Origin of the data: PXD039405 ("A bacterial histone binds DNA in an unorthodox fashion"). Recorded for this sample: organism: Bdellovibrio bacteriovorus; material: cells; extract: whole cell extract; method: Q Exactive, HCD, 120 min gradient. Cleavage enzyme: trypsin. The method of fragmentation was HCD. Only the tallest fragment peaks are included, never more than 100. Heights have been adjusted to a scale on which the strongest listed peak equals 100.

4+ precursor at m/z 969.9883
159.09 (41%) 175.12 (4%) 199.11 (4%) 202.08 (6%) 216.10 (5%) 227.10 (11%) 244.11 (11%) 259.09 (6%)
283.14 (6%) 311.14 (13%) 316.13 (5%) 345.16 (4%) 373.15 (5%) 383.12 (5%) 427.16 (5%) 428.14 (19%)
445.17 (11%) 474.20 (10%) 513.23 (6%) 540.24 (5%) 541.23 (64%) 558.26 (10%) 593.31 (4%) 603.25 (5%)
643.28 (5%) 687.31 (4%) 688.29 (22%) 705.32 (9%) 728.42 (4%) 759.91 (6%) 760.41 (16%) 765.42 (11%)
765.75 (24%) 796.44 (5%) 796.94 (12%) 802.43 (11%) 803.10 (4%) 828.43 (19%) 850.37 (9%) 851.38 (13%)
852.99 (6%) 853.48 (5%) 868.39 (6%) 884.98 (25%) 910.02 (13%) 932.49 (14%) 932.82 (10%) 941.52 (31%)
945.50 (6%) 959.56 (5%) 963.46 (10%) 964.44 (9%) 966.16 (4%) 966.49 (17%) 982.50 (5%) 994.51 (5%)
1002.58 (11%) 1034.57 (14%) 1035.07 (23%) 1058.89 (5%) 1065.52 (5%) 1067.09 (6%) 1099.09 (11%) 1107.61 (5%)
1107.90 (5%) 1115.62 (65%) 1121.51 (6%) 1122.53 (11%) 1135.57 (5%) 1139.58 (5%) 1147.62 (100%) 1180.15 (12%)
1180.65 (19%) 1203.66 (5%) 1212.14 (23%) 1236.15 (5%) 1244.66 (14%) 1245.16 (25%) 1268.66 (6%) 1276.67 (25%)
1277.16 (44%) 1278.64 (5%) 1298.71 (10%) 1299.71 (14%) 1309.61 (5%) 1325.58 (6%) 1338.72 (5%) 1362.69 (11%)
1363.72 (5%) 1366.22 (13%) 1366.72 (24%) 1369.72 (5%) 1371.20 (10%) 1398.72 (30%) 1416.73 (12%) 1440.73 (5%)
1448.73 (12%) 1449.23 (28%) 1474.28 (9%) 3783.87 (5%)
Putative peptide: QDSNLFYLTGWEEPESVLIHRPGLTPETVM(+15.99)FVR - high, 98%
Formula: C176H266N44O53S; Cleavages seen: 18 of 32; Protein match: Xaa-Pro aminopeptidase (B9G79_17310, A0A1Z3NCK7); Position in protein: 48-80; Species: Bdellovibrio bacteriovorus; Precursor neutral mass: 3875.924 Da; Residues whose order the peaks leave open: Q1-N4, T9-G10, S16-V17, P22-T25, P26-V32
What each peak is: 159.09 [W immonium] | 175.12 [y(1)] | 199.11 [internal TP] | 202.08 [internal SN] | 216.10 [a(2)] | 227.10 [internal EP] | 244.11 [internal GW] | 259.09 [internal EE] | 283.14 [internal FY-CO] | 311.14 [internal FY] | 316.13 [internal WE] | 345.16 [internal TGW] | 373.15 [internal GWE] | 427.16 [b(4)-H2O] | 428.14 [b(4)-NH3] | 445.17 [b(4)] | 474.20 [internal TGWE] | 540.24 [b(5)-H2O] | 541.23 [b(5)-NH3] | 558.26 [b(5)] | 687.31 [b(6)-H2O] | 688.29 [b(6)-NH3] | 705.32 [b(6)] | 759.91 [y(13)²⁺] | 765.42 [y(20)³⁺] | 765.75 [y(20)³⁺ isotope] | 796.44 [y(14)-CH4SO²⁺] | 828.43 [y(14)²⁺] | 850.37 [b(7)-H2O] | 868.39 [b(7)] | 884.98 [y(15)²⁺] | 941.52 [y(16)²⁺] | 963.46 [b(8)-H2O] | 964.44 [b(8)-NH3] | 966.16 [y(25)³⁺] | 994.51 [y(8)] | 1002.58 [y(18)-CH4SO²⁺] | 1034.57 [y(18)²⁺] | 1035.07 [y(18)²⁺ isotope] | 1067.09 [y(19)-CH4SO²⁺] | 1099.09 [y(19)²⁺] | 1115.62 [y(20)-CH4SO²⁺] | 1121.51 [b(10)-H2O] | 1147.62 [y(20)²⁺] | 1180.15 [y(21)-CH4SO²⁺] | 1180.65 [y(21)-CH4SO²⁺ isotope] | 1212.14 [y(21)²⁺] | 1244.66 [y(22)-CH4SO²⁺] | 1245.16 [y(22)-CH4SO²⁺ isotope] | 1276.67 [y(22)²⁺] | 1298.71 [y(12)-CH4SO] | 1299.71 [y(12)-CH4SO isotope] | 1362.69 [y(12)] | 1369.72 [y(23)²⁺] | 1416.73 [y(25)-CH4SO²⁺] | 1448.73 [y(25)²⁺] | 1449.23 [y(25)²⁺ isotope]